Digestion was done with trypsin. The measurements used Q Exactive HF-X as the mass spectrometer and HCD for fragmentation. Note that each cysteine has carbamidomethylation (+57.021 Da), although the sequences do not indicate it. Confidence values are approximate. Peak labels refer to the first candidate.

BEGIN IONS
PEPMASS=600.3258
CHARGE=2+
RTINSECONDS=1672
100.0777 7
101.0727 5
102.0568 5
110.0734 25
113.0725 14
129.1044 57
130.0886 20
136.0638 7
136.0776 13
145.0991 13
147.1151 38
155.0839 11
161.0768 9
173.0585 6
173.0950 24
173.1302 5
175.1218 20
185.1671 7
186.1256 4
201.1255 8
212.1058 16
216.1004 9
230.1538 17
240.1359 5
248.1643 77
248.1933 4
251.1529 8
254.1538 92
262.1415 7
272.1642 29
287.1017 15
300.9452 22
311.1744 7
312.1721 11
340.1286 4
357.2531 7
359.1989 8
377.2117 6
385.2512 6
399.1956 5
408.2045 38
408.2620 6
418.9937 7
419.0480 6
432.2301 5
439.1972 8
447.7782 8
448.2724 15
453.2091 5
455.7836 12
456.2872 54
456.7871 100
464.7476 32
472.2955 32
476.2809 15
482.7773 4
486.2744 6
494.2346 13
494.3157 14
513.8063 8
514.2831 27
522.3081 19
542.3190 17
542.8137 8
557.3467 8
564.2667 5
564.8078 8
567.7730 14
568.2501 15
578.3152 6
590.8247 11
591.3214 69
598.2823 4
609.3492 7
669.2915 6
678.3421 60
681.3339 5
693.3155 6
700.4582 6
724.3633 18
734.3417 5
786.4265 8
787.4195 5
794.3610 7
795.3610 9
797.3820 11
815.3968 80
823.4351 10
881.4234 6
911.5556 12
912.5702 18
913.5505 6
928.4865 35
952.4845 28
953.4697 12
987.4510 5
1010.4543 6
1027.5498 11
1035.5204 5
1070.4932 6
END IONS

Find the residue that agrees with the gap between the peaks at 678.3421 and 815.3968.
The gap is 137.0547, which matches histidine (H), residue mass 137.0589.

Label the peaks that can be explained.
254.1538  b3-H2O
815.3968  y7
248.1643  y2
591.3214  p-H2O²⁺
678.3421  y6
129.1044  y1-H2O
408.2045  y7²⁺
147.1151  y1
928.4865  y8
464.7476  y8²⁺
272.1642  b3
952.4845  b9
514.2831  y9²⁺
110.0734  immonium H
173.0950  b2
130.0886  y1-NH3
522.3081  b5
230.1538  y2-H2O
476.2809  y4
494.3157  a5
145.0991  a2
797.3820  y7-H2O
155.0839  b2-H2O
1027.5498  y9
823.4351  b8
564.8078  y10²⁺
359.1989  y3-H2O
251.1529  internal-LH
201.1255  internal-TV
439.1972  internal-HSDV
357.2531  a4
609.3492  b6
377.2117  y3
385.2512  b4
102.0568  immonium E
173.1302  internal-TV-CO
1035.5204  b10-H2O
399.1956  y7-H2O²⁺
340.1286  internal-HSD

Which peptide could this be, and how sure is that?
1. ATVLHSDVETK | very strong

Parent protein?
DegV family protein (CNY62_07040, A0A1D2KJE1, Brochothrix thermosphacta), residues 228 to 238 (not unique: other genes encoding it, 1).

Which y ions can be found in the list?
y1, y2, y3, y4, y6, y7, y8, y9 and y10.

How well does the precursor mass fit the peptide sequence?
Expected m/z 600.3170; deviation +14.7 ppm.

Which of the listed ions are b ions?
b2, b3, b4, b5, b6, b8 and b9.